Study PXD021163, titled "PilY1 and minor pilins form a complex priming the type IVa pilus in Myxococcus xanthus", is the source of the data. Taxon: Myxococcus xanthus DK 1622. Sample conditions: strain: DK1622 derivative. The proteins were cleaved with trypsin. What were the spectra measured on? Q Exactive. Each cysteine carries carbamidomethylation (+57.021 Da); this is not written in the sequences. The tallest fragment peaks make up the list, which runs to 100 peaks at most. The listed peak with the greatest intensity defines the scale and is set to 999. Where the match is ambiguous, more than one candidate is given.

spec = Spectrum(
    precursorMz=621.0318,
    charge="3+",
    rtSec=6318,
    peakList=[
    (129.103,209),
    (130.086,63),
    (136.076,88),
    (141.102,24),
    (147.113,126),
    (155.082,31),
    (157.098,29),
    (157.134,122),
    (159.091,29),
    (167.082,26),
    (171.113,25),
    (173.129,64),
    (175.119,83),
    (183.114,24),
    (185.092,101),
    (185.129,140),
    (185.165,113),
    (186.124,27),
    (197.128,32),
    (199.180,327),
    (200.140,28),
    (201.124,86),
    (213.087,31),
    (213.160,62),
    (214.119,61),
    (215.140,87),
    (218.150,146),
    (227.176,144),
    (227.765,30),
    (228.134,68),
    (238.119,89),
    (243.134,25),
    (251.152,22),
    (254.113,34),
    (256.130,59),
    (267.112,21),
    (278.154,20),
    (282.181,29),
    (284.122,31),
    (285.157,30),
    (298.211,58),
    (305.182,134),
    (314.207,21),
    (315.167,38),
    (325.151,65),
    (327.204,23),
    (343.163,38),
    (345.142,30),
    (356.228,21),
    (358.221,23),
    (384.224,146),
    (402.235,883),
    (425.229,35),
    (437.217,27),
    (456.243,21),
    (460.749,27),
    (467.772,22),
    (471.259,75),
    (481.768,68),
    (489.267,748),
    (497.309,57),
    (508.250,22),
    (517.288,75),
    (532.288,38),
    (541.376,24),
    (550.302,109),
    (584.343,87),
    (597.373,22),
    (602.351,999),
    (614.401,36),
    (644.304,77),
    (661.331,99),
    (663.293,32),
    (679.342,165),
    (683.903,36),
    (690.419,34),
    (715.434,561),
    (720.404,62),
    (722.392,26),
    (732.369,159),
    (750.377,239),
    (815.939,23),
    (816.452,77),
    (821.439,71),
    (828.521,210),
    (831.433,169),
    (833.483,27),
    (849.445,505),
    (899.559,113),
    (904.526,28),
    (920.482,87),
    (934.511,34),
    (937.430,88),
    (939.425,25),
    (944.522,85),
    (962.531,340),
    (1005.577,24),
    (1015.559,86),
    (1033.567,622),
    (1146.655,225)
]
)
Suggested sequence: ELGLHEAVLALLLSPSAK
Confidence: firm
PTMs: none
Chemical formula: C85H145N21O25
Precursor error: +0.8 ppm
Share of listed intensity explained: 83%
Cleavages seen: 14 of 17
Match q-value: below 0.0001
Precursor neutral mass: 1860.074 Da
Residues the ladder does not order: E1-L2, G3-H5
Interpreted peaks:
129.103	y1-H2O
130.086	y1-NH3
147.113	y1
157.098	int. SP-CO
157.134	int. LA-CO
167.082	int. SP-H2O
171.113	int. LG
185.092	int. SP
185.129	int. LA
185.165	int. VL-CO
199.180	int. LL-CO
200.140	y2-H2O
201.124	y2-NH3
213.160	int. VL
215.140	a2
218.150	y2
227.176	int. LL
238.119	int. PSA-H2O
243.134	b2
251.152	int. LH
256.130	int. PSA
298.211	int. LAL
305.182	y3
314.207	int. LLS
343.163	int. SPSA
358.221	y7(2+)
384.224	y4-H2O
402.235	y4
425.229	b8(2+)
437.217	int. GLHE
471.259	y5-H2O
481.768	b9(2+)
489.267	y5
517.288	b10(2+)
532.288	b5-H2O
550.302	b5
584.343	y6-H2O
602.351	y6
661.331	b6-H2O
679.342	b6
715.434	y7
732.369	b7-H2O
750.377	b7
828.521	y8
831.433	b8-H2O
849.445	b8
899.559	y9
944.522	b9-H2O
962.531	b9
1005.577	a10
1015.559	b10-H2O
1033.567	b10
1146.655	b11